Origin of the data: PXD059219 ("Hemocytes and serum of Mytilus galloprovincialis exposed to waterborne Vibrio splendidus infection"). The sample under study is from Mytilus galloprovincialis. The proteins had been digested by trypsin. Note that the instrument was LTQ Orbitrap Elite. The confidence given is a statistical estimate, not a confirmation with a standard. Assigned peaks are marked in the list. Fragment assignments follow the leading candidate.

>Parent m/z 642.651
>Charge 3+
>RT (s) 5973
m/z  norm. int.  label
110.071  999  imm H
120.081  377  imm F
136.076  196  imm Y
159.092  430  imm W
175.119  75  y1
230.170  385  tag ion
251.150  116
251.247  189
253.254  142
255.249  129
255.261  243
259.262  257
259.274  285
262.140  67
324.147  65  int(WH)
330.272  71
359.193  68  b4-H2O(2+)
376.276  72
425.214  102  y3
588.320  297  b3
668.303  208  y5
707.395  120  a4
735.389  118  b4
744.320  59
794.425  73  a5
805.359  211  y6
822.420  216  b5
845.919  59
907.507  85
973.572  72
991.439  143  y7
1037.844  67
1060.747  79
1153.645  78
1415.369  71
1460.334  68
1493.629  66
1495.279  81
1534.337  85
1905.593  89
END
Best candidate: DDK[TMT6plex]FSIWHENYSR
ID confidence: 0.99
PTMs: a TMT 6/10/11-plex tag on K3
Monoisotopic mass: 1924.9271 Da
Backbone bonds with an ion: 8 of 12
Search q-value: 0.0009
Observed mass: 1924.931 Da